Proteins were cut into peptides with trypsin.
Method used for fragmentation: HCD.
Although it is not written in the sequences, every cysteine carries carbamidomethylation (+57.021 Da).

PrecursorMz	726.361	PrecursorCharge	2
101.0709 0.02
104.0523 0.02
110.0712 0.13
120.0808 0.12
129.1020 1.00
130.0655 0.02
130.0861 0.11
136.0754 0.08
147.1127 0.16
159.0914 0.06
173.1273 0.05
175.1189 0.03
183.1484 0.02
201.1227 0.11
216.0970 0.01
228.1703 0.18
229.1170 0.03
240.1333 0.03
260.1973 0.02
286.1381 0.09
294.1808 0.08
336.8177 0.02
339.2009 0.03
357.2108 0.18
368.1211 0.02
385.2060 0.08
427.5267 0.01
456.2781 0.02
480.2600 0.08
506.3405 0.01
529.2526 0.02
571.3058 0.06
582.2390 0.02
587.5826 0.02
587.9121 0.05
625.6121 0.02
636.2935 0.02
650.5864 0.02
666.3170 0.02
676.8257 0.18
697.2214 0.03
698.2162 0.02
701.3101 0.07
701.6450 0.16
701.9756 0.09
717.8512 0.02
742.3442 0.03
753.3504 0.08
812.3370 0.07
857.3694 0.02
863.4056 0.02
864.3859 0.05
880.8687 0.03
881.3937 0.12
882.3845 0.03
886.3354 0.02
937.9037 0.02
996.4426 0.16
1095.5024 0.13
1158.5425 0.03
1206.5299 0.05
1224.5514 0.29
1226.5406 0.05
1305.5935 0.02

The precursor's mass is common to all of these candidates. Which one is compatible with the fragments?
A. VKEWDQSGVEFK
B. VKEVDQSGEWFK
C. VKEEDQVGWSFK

Option B: VKEVDQSGEWFK.

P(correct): 0.99
Explained peaks: 101.0709 immonium Q, 120.0808 immonium F, 129.1020 y1-H2O, 130.0861 y1-NH3, 147.1127 y1, 159.0914 immonium W, 201.1227 EV-CO internal, 216.0970 QS internal, 228.1703 b2, 229.1170 EV internal, 294.1808 y2, 339.2009 b3-H2O, 357.2108 b3, 456.2781 b4, 480.2600 y3, 571.3058 b5, 666.3170 y5, 676.8257 y11++, 717.8512 prec-NH3++, 753.3504 y6, 863.4056 y7-H2O, 864.3859 y7-NH3, 996.4426 y8, 1095.5024 y9, 1158.5425 b10, 1206.5299 y10-H2O, 1224.5514 y10, 1305.5935 b11